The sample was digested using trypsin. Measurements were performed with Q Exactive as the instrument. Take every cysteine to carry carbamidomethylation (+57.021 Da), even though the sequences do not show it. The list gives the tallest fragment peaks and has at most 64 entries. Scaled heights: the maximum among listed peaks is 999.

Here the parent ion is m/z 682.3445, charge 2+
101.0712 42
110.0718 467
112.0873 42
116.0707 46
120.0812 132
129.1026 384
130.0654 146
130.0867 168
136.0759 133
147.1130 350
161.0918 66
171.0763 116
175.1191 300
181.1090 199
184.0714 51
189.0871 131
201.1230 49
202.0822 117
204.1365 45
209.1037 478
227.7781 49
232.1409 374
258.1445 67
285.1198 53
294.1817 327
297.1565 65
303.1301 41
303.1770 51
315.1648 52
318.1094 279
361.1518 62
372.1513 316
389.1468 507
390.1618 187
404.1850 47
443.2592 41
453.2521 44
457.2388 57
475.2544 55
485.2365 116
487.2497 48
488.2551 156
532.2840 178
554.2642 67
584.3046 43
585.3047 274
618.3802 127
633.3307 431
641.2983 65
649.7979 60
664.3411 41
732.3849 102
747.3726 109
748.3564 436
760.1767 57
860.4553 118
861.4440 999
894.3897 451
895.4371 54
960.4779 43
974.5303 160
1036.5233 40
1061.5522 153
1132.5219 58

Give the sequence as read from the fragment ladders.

Precursor: m/z 682.3445; charge: 2+; neutral mass: 1362.674 Da.

y ladder from the C-terminus, baseline water + proton = 19.018:
y1 175.1191: +156.1013 = R
y2 232.1409: +57.0218 = G
y3 303.1770: +71.0361 = A
y? 532.2840: +229.1070 = a gap that could be Q + T
y? 633.3307: +101.0467 = T
y? 748.3564: +115.0257 = possibly D
y? 861.4440: +113.0876 = L/I
y? 974.5303: +113.0863 = L/I
y? 1061.5522: +87.0219 = S
Last y ion to MH+: 302.13 = a gap (residues unknown)

b series (read from the N-terminus; start 1.007, a proton):
b2 189.0871: +188.0798 = a gap that could be G + M, or S + T
b3 303.1301: +114.0430 = N
b4 390.1618: +87.0317 = S

These singly charged ions give only part of the sequence: [188.0798 Da]NSLL[115.0257 Da]T[229.1070 Da]AGR. I and L are not distinguished.

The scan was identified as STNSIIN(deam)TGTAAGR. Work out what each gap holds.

188.0798 Da is ST, whose residues add up to 188.080.
115.0257 Da is N(deam), whose residues add up to 115.027.
229.1070 Da is GTA, whose residues add up to 229.106.
Calculated mass 1362.674 Da; observed 1362.674 Da.

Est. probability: 0.99
Ion assignments: immonium R-17 112.0873, a2 161.0918, b2-18 171.0763, y1 175.1191, b2 189.0871, y2 232.1409, b3-18 285.1198, int. NSI-18 297.1565, b3 303.1301, y3 303.1770, int. NSI 315.1648, b4-18 372.1513, b4 390.1618, b5-18 485.2365, y6 532.2840, y7 633.3307, y8 748.3564, y9 861.4440, y10 974.5303, y11 1061.5522